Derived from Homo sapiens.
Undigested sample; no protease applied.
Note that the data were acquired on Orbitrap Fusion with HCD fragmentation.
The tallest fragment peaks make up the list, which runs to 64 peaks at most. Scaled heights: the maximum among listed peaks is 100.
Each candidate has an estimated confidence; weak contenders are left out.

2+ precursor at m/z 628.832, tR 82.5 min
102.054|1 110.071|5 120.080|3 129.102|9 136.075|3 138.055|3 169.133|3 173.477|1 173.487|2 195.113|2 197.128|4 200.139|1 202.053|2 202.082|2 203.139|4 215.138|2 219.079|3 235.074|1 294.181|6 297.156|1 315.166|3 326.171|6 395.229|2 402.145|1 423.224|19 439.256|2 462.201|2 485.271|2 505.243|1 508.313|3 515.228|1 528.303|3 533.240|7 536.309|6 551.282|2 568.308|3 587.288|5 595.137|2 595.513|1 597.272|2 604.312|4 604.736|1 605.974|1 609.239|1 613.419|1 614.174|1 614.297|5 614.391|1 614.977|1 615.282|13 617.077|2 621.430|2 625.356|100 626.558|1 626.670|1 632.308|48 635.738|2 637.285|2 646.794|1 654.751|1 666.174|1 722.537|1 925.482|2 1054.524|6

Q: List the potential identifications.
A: AM[Oxidation]SNLVPPVELA - 0.99

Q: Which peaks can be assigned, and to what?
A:
102.054 Imm-E
169.133 internal-VP-CO
195.113 internal-PP
197.128 internal-VP
202.082 internal-SN
203.139 y2
219.079 b2
235.074 internal-M[Oxidation]S
294.181 internal-VPP
297.156 internal-SNL-H2O
315.166 internal-SNL
326.171 internal-PVE
402.145 b4-H2O
423.224 internal-PPVE
439.256 internal-PVEL
462.201 internal-M[Oxidation]SNL
505.243 a5
515.228 b5-H2O
528.303 y5
533.240 b5
536.309 internal-PPVEL
568.308 b6-CH4SO
604.312 a6
614.297 b6-H2O
615.282 b6-NH3
625.356 y6
632.308 b6
925.482 b9
1054.524 b10